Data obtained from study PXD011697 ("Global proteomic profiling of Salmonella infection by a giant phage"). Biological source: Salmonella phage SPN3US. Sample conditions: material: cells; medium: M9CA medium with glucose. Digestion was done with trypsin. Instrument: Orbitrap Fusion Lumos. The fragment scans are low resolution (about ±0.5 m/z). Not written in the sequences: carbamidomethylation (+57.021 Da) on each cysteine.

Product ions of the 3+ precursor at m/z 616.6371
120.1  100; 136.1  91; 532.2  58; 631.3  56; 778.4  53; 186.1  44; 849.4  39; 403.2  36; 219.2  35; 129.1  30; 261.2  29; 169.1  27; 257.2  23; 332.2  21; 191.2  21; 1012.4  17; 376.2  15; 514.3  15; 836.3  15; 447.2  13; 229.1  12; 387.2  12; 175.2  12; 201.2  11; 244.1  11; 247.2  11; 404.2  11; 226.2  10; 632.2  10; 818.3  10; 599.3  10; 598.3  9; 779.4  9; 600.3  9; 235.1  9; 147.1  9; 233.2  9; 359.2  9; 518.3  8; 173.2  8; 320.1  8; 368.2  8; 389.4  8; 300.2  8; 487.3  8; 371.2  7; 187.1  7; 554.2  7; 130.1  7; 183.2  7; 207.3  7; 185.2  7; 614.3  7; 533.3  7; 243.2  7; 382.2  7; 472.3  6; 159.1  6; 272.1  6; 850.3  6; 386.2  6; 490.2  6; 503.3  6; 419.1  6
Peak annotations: 147.1 (y1 +K); 261.2 (y2 +N); 332.2 (y3 +A); 403.2 (y4 +A); 532.2 (y5 +E); 631.3 (y6 +V); 778.4 (y7 +F); 849.4 (y8 +A); 1012.4 (y9 +Y); 186.1 (b2 +GQ); 257.2 (b3 +A); 836.3 (b8); 243.2 (y2-H2O); 244.1 (y2-NH3); 514.3 (y5-H2O); 169.1 (b2-NH3); 387.2 (b4-NH3); 229.1 (a3); 376.2 (a4); 129.1 (y1-H2O or b3++); 120.1 (imm(F)); 136.1 (imm(Y)); 533.3 (y5 iso1); 779.4 (y7 iso1); 850.3 (y8 iso1)
Matches: {"GQAFLDGFYAFVEAANK": 0.99}
Monoisotopic mass: 1846.8890 Da; Intensity explained: 67%; Bonds covered: 11 of 16; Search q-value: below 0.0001; Protein: Uncharacterized protein (SPN3US_0043, G5DED6); Protein positions: 75-91; Species: Salmonella phage; Neutral mass: 1846.889 Da; Order taken from the database: G1-Q2, F4-F8